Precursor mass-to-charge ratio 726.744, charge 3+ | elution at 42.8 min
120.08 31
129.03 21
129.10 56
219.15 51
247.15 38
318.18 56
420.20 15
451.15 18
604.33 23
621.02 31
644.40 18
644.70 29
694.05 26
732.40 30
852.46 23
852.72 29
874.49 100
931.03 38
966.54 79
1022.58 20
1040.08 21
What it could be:
  VFAIGDIVKPGLLTQAIGMGR with a sodium ion in place of a proton (+21.982 Da); the site is not settled [40%]
Precursor neutral mass: 2177.210 Da
Fragment ions: 120.08 is imm F, 219.15 is a2, 247.15 is b2, 318.18 is b3, 420.20 is y4, 604.33 is y6, 621.02 is y18^3+, 644.70 is y19^3+, 732.40 is y7, 874.49 is y17^2+, 931.03 is y18^2+, 966.54 is y19^2+, 1040.08 is y20^2+

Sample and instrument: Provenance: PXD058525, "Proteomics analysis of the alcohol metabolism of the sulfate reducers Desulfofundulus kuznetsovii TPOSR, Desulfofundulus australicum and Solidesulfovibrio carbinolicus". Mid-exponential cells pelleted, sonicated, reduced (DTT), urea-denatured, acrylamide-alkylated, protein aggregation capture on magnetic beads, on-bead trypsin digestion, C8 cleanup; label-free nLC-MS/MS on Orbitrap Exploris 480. Recorded for this sample: material: cells; genotype: wild type; treatment: electron donor: ethanol; dose: 20 mM; medium: sulfate basal medium with cobalt and vitamin B12; time: mid-exponential phase. The peptides result from digestion with trypsin. Recorded with HCD fragmentation (instrument: Orbitrap Exploris 480).